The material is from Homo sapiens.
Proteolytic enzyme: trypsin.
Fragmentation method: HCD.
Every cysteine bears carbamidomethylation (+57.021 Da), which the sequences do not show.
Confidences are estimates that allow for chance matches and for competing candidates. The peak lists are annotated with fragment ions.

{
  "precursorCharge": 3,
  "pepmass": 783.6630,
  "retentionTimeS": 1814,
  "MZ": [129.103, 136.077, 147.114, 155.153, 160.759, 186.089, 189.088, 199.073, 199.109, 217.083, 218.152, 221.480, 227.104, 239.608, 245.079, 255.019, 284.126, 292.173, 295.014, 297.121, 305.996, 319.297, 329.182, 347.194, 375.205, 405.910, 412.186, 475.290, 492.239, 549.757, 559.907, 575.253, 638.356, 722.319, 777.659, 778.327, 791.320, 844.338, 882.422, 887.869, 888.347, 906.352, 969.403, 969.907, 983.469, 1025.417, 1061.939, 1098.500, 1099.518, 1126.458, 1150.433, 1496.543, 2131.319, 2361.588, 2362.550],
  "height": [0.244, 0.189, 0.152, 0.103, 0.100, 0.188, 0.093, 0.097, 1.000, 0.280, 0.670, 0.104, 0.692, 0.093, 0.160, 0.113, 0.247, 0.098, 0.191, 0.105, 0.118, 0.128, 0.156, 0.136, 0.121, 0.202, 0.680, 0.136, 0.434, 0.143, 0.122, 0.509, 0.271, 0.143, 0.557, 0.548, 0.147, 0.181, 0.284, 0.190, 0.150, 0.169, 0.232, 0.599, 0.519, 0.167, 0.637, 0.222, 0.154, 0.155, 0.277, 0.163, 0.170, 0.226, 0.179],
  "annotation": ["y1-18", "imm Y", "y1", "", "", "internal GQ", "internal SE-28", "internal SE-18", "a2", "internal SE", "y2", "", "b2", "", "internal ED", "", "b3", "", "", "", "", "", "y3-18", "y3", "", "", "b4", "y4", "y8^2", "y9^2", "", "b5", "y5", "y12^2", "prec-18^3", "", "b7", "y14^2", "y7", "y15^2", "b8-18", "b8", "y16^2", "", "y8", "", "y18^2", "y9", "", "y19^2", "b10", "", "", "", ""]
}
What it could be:
#1 PEGQYSEDEDTDTDEYKEAK (confidence 0.99)
Modified residues: none
Elemental formula: C97H141N23O45
Theoretical neutral mass: 2347.9452 Da
Precursor error: +9.3 ppm
Bonds covered: 17 of 19
Measured neutral mass: 2347.967 Da
Stretches of unproven order: E9-D10, D14-E15